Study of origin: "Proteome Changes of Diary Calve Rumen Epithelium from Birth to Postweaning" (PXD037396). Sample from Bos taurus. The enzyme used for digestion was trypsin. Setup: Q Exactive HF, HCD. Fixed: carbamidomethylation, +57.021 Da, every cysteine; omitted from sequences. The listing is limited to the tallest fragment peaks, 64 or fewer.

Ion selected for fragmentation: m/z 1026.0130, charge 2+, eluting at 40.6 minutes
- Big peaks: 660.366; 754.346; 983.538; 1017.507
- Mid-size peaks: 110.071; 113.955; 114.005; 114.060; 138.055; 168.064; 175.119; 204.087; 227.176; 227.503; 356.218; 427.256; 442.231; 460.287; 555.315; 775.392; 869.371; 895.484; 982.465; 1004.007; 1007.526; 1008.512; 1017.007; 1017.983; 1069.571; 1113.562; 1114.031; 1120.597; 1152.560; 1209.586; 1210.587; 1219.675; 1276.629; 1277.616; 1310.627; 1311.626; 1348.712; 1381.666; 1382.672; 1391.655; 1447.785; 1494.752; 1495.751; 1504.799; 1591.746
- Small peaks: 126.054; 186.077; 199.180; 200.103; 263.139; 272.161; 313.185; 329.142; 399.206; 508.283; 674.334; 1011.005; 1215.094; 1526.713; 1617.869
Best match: SAIVHLINYQDDAELATR with a sodium ion in place of a proton (+21.982 Da); the site is not settled
P(correct): 0.35
Close rivals: anything else [0.65]
Neutral mass: 2050.011 Da
Peak annotations:
- 1017.507: prec-NH3++
- 660.366: y6
- 175.119: y1
- 1391.655: b12
- 775.392: y7
- 1276.629: b11
- 1017.007: prec-H2O++
- 1591.746: b14
- 460.287: y4
- 110.071: Imm-H
- 508.283: b5
- 1526.713: y13-NH3
- 272.161: b3